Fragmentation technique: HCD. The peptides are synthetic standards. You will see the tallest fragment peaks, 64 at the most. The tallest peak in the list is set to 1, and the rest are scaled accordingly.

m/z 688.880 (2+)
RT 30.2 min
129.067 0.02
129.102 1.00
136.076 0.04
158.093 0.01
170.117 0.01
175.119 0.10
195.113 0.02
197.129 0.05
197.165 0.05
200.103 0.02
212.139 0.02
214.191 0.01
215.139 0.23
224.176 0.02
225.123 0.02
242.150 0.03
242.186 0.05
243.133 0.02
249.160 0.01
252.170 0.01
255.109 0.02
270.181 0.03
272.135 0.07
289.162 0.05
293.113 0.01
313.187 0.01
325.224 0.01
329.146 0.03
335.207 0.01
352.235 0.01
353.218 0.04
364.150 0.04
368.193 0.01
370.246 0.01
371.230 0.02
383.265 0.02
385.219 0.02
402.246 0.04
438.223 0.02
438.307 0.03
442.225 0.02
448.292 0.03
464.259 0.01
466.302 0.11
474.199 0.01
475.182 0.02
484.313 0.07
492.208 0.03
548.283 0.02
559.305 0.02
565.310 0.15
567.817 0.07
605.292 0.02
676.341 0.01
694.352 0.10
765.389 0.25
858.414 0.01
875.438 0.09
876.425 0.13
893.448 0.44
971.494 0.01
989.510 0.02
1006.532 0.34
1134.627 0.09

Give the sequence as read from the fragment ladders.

Neutral precursor mass: 1375.745 Da, from m/z 688.880 at charge 2+.

y ladder from the C-terminus, baseline water + proton = 19.018:
y1 175.119: +156.101 = R
y2 289.162: +114.043 = N
y3 402.246: +113.084 = L/I
y4 565.310: +163.064 = Y
y5 694.352: +129.042 = E
y6 765.389: +71.037 = A
y7 893.448: +128.059 = Q
y8 1006.532: +113.084 = L/I
y9 1134.627: +128.095 = K
Step from the last y ion to MH+: 242.13 = a gap that fits E + L/I, or K + N (order open)

Reading from the N-terminal end, the b series starts at a proton (1.007):
b2 243.133: +242.126 = a gap that fits E + L/I, or K + N (order open)
b3 371.230: +128.097 = K
b4 484.313: +113.083 = L/I

These steps get as far as [242.126]KLQAEYLNR, leaving the gaps open. Mass does not tell L from I, so L stands for either.

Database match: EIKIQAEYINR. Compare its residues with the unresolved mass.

The gap of 242.126 is EI, calculated 242.127.
Its calculated mass is 1375.746 Da, and the precursor gives 1375.745.

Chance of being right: 0.99
Marked peaks:
136.076: immonium Y
158.093: y1-NH3
175.119: y1
200.103: int QA
214.191: int IK-CO
215.139: a2
225.123: b2-H2O
242.150: int IQ
242.186: int IK
243.133: b2
272.135: y2-NH3
289.162: y2
293.113: int EY
313.187: int IQA
329.146: int QAE
353.218: b3-H2O
364.150: int AEY
370.246: int KIQ
371.230: b3
385.219: y3-NH3
402.246: y3
438.223: y7-H2O(2+)
466.302: b4-H2O
484.313: b4
492.208: int QAEY
548.283: y4-NH3
559.305: y9-NH3(2+)
565.310: y4
567.817: y9(2+)
676.341: y5-H2O
694.352: y5
765.389: y6
875.438: y7-H2O
876.425: y7-NH3
893.448: y7
989.510: y8-NH3
1006.532: y8
1134.627: y9